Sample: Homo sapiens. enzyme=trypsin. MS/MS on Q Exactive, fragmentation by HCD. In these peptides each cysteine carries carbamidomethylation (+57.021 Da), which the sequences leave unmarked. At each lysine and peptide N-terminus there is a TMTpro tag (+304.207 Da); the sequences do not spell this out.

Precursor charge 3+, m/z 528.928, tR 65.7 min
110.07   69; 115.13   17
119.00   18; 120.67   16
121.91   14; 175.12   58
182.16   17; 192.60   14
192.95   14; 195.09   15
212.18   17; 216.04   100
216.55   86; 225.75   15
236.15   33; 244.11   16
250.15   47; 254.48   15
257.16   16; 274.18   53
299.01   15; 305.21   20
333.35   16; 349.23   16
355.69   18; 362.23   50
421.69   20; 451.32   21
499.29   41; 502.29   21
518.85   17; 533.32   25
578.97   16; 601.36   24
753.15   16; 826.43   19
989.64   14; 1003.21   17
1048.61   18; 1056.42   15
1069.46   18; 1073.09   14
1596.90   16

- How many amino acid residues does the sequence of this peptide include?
  A total of 10 residues.

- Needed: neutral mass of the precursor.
  The calculation (m/z − 1.00728) × 3 returns 1583.762 Da.

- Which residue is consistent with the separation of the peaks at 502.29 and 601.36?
  Taking the difference yields 99.07, in agreement with valine (V), residue mass 99.07.

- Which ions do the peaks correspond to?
  immonium Y(ph)	216.04
immonium H	110.07
y(1)	175.12
y(2)	274.18
b(1)	362.23
b(2)++	250.15
b(2)	499.29
y(5)	601.36
y(4)	502.29
cleaved tag	305.21
y(7)-NH3	826.43
y(8)-NH3	1069.46
y(2)-NH3	257.16

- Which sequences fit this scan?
  GHY(+79.97)QNVVEVR - 99%

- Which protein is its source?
  Semenogelin-1 (SEMG1, P04279), residues 218 to 227.